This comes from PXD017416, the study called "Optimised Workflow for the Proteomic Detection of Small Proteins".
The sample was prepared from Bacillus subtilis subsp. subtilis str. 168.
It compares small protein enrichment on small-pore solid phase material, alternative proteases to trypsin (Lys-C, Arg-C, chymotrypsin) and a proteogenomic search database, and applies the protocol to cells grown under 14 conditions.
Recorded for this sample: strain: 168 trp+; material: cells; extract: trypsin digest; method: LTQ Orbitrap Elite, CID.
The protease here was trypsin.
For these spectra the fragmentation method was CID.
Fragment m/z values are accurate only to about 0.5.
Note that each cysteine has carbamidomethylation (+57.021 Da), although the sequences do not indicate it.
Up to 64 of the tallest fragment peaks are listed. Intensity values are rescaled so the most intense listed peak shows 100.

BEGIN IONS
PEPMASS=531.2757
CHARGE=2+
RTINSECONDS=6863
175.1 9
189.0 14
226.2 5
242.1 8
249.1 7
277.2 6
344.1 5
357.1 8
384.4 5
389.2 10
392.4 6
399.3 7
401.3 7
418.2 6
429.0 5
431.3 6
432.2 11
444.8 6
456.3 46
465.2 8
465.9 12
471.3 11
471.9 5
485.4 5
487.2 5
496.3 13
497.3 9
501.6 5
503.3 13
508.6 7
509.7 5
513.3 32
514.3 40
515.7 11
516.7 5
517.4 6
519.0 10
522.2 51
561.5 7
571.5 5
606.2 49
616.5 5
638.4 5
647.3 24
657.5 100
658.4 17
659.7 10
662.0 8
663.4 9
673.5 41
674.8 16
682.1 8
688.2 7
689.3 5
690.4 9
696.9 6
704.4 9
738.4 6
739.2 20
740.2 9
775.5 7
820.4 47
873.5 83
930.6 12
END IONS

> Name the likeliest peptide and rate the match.
1. AAVFGCGPIGL (confidence 99%)

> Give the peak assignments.
ion	m/z
b3	242.1
b4	389.2
y4	399.3
a5	418.2
y5	456.3
p-H2O(2+)	522.2
b6	606.2
b7	663.4
y7	673.5
y8	820.4
b9	873.5
b10	930.6

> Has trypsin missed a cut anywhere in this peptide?
No missed sites.

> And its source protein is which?
(R,R)-butanediol dehydrogenase (bdhA, O34788), residues 172 to 182.

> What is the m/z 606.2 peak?
Identity of m/z 606.2: b6 - the first 6 residues (AAVFGC), charge 1+.